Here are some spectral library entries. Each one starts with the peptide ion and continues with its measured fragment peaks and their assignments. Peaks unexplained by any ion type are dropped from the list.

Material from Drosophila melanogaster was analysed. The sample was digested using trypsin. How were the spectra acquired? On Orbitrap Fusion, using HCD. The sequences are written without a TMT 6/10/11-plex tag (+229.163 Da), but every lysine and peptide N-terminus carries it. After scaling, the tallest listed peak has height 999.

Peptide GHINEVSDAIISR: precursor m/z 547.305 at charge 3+
175.119 116 y1+
212.629 92 b2++
216.098 40 internal NE-CO
226.082 48 internal NE-H2O
230.170 73 whole tag
244.093 75 internal NE
245.124 64 y2-NH3+
262.151 63 y2+
269.171 62 b3++
274.103 116 internal SDA
287.192 116 b1+
326.192 481 b4++
358.209 49 y3-NH3+
375.235 99 y3+
382.200 42 b5-NH3++
387.188 66 internal SDAI
390.714 312 b5++
396.256 211 a2+
424.251 999 b2+
488.320 85 y4+
509.340 72 a3+
537.335 188 b3+
559.356 388 y5+
651.378 89 b4+
674.384 141 y6+
752.426 41 a5+
761.416 496 y7+
780.421 83 b5+
860.484 136 y8+
989.527 57 y9+
990.530 62 y9+ isotope
1103.569 41 y10+
Match confidence: 0.99

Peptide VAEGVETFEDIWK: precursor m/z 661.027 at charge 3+
120.081 303 immonium F
159.092 83 immonium W
221.129 102 internal TF-CO
230.170 164 whole tag
249.123 83 internal TF
273.168 35 y2-NH3++
277.118 65 internal FE
329.239 78 b1+
376.276 555 y1+
392.145 88 internal FED
400.276 69 b2+
529.319 124 b3+
562.355 999 y2+
586.340 383 b4+
657.414 119 a5+
675.440 144 y3+
685.409 451 b5+
786.457 49 a6+
790.467 192 y4+
814.452 445 b6+
897.489 242 b7-H2O+
915.499 257 b7+
919.509 97 y5+
1306.637 172 b10+
Match confidence: 0.99

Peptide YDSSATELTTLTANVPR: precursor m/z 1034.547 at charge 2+
175.119 185 y1+
230.170 999 whole tag
255.145 266 y2-NH3+
272.171 276 y2+
365.238 149 a1+
371.240 74 y3+
393.233 200 b1+
508.260 607 b2+
567.297 72 a3+
595.292 132 b3+
654.329 86 a4+
657.368 90 y6+
682.324 191 b4+
753.361 163 b5+
854.410 125 b6+
871.499 76 y8+
972.546 109 y9+
983.452 321 b7+
1085.630 138 y10+
1096.535 160 b8+
1315.721 74 y12+
1316.724 108 y12+ isotope
1560.821 157 y15+
1561.824 241 y15+ isotope
Match confidence: 0.90